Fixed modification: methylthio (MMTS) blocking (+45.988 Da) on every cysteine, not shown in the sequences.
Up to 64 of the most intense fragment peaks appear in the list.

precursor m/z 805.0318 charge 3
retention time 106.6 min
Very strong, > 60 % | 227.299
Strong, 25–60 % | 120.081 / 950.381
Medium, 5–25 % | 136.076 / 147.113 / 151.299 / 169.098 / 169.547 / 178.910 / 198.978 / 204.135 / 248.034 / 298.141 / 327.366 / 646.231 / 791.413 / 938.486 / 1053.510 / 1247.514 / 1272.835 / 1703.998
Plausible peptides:
- KCDWEIEPAELDFSNAAMIGK (fairly confident)
Modified residues: only the fixed ones
Calculated mass: 2412.0800 Da
Error: -2.7 ppm
Bonds covered: 7 of 20
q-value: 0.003
Source protein: Serine/threonine-protein kinase VIK (VIK, Q9XI87)
Residues: 150-170
Organism: Arabidopsis thaliana
Precursor neutral mass: 2412.074 Da
Stretches of unproven order: K1-E7, P8-E10, S14-I19
Peak labels:
950.381  b7
120.081  Imm-F
204.135  y2
1053.510  y10
791.413  y8
1247.514  b10
147.113  y1
938.486  y9
169.098  int(PA)
298.141  int(EPA)

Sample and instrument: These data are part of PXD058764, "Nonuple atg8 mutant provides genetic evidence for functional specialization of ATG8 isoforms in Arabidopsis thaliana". organism=Arabidopsis thaliana. Experimental condition: strain: Col-0; material: seedlings, 7-day-old; extract: streptavidin pull-down of biotinylated proteins, on-bead trypsin digest. The proteins underwent trypsin digestion. Instrument and fragmentation method: Orbitrap Exploris 480, HCD.